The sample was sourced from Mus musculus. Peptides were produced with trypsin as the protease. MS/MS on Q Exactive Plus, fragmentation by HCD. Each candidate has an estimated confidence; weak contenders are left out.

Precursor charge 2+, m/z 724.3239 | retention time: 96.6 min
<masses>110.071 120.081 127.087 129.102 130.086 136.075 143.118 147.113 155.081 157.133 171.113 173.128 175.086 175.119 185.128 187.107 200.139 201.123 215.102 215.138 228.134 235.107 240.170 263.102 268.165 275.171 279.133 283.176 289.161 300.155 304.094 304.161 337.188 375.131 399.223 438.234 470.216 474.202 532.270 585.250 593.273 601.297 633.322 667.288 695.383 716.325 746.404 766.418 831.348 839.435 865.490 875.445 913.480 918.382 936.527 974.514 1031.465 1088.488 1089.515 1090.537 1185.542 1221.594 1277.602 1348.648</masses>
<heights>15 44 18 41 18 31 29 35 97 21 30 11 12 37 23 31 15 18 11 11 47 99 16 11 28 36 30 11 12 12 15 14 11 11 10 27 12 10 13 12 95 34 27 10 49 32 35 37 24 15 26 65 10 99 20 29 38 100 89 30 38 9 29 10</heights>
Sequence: DFPGLSDDYYGAK [0.99]
Mods: none
Theoretical neutral mass: 1446.6303 Da
Backbone bonds with an ion: 10 of 12
Protein: Disks large homolog 3 (Dlg3, P70175)
Protein positions: 610-622
Taxon: Mus musculus
Residues whose order the peaks leave open: D1-F2, G11-A12
Peak identities: 120.081 imm F | 127.087 int(PG-CO) | 129.102 y1-H2O | 130.086 y1-NH3 | 136.075 imm Y | 147.113 y1 | 155.081 int(PG) | 200.139 y2-H2O | 201.123 y2-NH3 | 235.107 a2 | 263.102 b2 | 268.165 int(PGL) | 275.171 y3 | 438.234 y4 | 585.250 int(PGLSDD) | 593.273 y11++ | 601.297 y5 | 716.325 y6 | 831.348 y7 | 918.382 y8 | 1031.465 y9 | 1088.488 y10 | 1185.542 y11
Likely also present: VAGMDVELTVEER/2 at m/z 724.36, with 171.113 b2 | 175.119 y1 | 228.134 b3 | 304.161 y2 | 474.202 b5 | 532.270 y4 | 633.322 y5 | 746.404 y6 | 875.445 y7 | 974.514 y8 | 1277.602 y11